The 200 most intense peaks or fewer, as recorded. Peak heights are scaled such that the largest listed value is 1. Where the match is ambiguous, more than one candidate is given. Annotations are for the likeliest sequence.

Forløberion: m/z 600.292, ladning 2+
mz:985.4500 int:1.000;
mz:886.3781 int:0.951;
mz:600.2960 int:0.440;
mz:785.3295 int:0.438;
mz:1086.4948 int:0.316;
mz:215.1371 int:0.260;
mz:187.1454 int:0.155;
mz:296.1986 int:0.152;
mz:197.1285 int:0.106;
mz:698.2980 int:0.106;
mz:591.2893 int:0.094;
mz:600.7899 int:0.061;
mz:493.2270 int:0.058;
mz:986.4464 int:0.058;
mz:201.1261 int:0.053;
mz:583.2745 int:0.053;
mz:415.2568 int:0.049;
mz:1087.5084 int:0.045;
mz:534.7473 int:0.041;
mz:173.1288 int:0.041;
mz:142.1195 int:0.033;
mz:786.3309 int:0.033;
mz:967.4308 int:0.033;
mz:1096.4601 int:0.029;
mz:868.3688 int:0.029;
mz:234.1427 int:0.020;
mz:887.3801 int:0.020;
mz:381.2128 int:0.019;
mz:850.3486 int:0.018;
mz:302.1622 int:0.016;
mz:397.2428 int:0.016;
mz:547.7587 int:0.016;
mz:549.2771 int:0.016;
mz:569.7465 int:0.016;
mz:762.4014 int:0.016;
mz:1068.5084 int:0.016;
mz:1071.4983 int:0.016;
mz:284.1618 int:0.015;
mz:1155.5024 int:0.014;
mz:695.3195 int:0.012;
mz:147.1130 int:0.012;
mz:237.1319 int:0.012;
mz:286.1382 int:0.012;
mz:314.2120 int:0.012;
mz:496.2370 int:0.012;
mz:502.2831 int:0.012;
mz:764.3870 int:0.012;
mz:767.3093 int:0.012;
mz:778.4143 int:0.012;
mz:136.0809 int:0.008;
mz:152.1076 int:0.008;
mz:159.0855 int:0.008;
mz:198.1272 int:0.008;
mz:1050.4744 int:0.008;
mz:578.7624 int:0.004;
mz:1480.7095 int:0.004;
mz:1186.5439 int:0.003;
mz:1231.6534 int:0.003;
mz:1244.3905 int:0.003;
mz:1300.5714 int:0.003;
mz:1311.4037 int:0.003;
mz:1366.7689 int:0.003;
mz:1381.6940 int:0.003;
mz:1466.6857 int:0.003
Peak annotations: 147.1130 (y1) | 234.1427 (y2) | 381.2128 (y3) | 496.2370 (y4) | 583.2745 (y5) | 698.2980 (y6) | 785.3295 (y7) | 886.3781 (y8) | 985.4500 (y9) | 493.2270 (y9^2+) | 1086.4948 (y10) | 215.1371 (b2) | 314.2120 (b3) | 415.2568 (b4) | 502.2831 (b5) | 767.3093 (y7-18) | 868.3688 (y8-18) | 967.4308 (y9-18) | 534.7473 (y10-18^2+) | 197.1285 (b2-18) | 296.1986 (b3-18) | 397.2428 (b4-18) | 187.1454 (a2) | 591.2893 (prec-18^2+) | 600.2960 (prec^2+) | 786.3309 (y7 isotope) | 887.3801 (y8 isotope) | 986.4464 (y9 isotope)
Suggested sequence: ITVTSDSDFSK - very strong, 99%
Modifications: none
Calculated mass: 1198.5717 Da
Cleavages seen: 10 of 10
From protein: Large ribosomal subunit protein eL22 (CEY00_Acc27201, A0A2R6PK00)
Position in protein: 68-78
Observed mass: 1198.569 Da
Order not fixed by the main ion series: none

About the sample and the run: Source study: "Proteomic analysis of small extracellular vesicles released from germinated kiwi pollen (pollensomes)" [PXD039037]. Source species: Actinidia chinensis. Sample conditions: material: extracellular vesicles from pollen; treatment: germinated pollen; medium: germination medium (10% sucrose, boric acid, calcium nitrate). Protease used: trypsin. The mass spectrometer used for acquisition was TripleTOF 6600.